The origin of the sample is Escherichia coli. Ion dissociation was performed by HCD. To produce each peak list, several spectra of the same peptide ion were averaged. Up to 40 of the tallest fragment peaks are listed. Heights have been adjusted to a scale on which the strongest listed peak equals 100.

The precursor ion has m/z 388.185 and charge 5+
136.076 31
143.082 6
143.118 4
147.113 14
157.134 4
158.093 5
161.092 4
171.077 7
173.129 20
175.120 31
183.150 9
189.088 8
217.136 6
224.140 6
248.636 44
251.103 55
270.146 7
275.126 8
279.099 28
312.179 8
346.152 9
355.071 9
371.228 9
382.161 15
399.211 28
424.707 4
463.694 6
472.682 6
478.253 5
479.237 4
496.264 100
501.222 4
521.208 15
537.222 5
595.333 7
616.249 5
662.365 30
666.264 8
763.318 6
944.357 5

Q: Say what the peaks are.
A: 136.08 Y immonium; 158.09 y1-NH3; 161.09 int ST-CO; 171.08 int ST-H2O; 175.12 y1; 189.09 int ST; 248.64 y4²⁺; 251.10 a2; 275.13 int HH; 279.10 b2; 312.18 y2; 399.21 y3; 472.68 b7²⁺; 478.25 y4-H2O; 479.24 y4-NH3; 496.26 y4; 501.22 int HHEP; 521.21 b8²⁺; 537.22 int FDHH; 595.33 y5; 944.36 b7

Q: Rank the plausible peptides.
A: DYFDHHEPLSTVPSHR (0.99)

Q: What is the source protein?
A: Protein YhgF (yhgF, P46837), residues 207 to 222.